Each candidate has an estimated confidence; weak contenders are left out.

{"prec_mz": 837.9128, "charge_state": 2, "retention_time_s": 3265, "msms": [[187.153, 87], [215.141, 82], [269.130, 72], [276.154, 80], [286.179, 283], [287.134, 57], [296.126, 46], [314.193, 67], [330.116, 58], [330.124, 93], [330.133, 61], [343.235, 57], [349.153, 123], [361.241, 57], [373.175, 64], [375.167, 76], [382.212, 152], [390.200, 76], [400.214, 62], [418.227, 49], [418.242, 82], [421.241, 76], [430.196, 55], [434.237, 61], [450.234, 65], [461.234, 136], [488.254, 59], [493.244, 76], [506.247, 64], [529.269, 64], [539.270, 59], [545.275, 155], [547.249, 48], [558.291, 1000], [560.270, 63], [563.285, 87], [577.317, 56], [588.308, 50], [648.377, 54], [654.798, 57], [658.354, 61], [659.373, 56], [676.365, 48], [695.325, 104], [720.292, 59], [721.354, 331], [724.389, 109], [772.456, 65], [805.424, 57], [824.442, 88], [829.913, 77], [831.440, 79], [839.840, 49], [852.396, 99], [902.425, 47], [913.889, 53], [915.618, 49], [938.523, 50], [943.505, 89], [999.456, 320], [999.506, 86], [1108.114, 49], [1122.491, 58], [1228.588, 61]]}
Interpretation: TLAYGGIFMYPANEK (0.50); else TIAYGGIFMYPANEK (0.50)
Fragment assignments, assuming the first: 276.154 y2 | 390.200 y3 | 461.234 y4 | 558.291 y5 | 721.354 y6 | 852.396 y7 | 999.456 y8 | 695.325 y12++ | 215.141 b2 | 286.179 b3 | 563.285 b6 | 676.365 b7 | 373.175 y3-NH3 | 488.254 b5-H2O | 545.275 b6-H2O | 658.354 b7-H2O | 805.424 b8-H2O | 648.377 a7 | 349.153 internal AYGG

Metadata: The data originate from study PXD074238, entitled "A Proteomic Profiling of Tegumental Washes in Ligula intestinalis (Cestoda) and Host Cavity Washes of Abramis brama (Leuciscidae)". Sample details: extract: PBS wash with protease inhibitors. The digestion used trypsin. Which instrument? timsTOF Pro.